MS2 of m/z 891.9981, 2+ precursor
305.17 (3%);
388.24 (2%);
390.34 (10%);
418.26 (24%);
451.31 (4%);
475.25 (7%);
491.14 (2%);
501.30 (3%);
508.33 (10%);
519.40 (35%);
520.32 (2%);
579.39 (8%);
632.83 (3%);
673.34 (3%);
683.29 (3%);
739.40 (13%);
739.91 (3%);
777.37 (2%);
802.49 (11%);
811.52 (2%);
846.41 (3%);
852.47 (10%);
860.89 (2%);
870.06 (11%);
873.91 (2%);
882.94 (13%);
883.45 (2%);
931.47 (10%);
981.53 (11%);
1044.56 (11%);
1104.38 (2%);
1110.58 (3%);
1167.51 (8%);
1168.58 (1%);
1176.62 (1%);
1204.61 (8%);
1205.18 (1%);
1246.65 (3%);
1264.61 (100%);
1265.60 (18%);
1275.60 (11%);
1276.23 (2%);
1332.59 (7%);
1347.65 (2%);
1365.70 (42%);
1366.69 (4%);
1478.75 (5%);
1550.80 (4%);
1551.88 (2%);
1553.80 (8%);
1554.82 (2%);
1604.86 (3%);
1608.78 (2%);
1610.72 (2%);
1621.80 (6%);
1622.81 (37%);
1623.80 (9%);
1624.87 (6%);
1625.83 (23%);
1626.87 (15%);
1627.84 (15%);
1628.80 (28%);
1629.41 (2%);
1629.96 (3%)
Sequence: (tmtpro)-LTPGEELC(cam)AGK(tmtpro)
Est. probability: 0.99
Modifications: a TMTpro tag on the N-terminus, carbamidomethylation on C8 and a TMTpro tag on K11
Elemental formula: C65[13C]14H133N15[15N]4O24S
Calculated monoisotopic mass: 1781.9843 Da
Mass error: -1.5 ppm
Matched intensity: 64%
Backbone bonds with an ion: 10 of 10
Protein match: Trypsin-like protease (KY5_1984c, A0A291Q5W9)
Residues: 203-213
Organism: Streptomyces formicae
Observed mass: 1781.982 Da
Assignments: 390.34 -> a1+, 418.26 -> b1+, 451.31 -> y1+, 501.30 -> b2-H2O+, 508.33 -> y2+, 519.40 -> b2+, 520.32 -> b2+ isotope, 579.39 -> y3+, 632.83 -> y9++, 673.34 -> b4+, 683.29 -> y10++, 739.40 -> y4+, 802.49 -> b5+, 852.47 -> y5+, 882.94 -> parent-H2O++, 931.47 -> b6+, 981.53 -> y6+, 1044.56 -> b7+, 1110.58 -> y7+, 1167.51 -> y8+, 1168.58 -> y8+ isotope, 1204.61 -> b8+, 1246.65 -> y9-H2O+, 1264.61 -> y9+, 1265.60 -> y9+ isotope, 1275.60 -> b9+, 1332.59 -> b10+, 1347.65 -> y10-H2O+, 1365.70 -> y10+, 1366.69 -> y10+ isotope

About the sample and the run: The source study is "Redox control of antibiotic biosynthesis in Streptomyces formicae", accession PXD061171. Origin (species): Streptomyces formicae. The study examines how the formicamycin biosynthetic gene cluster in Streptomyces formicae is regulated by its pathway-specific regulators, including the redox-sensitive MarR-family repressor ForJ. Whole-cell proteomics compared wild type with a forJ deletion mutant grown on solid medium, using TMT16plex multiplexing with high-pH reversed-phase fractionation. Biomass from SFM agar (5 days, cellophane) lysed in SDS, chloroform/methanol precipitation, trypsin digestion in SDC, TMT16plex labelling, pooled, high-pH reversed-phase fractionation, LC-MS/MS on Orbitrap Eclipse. Recorded for this sample: material: whole-cell biomass; medium: SFM agar; time: 5 days growth. The proteins had been digested by trypsin. Instrument = Orbitrap Eclipse; fragmentation = CID. Fragment tolerance: 0.5 m/z.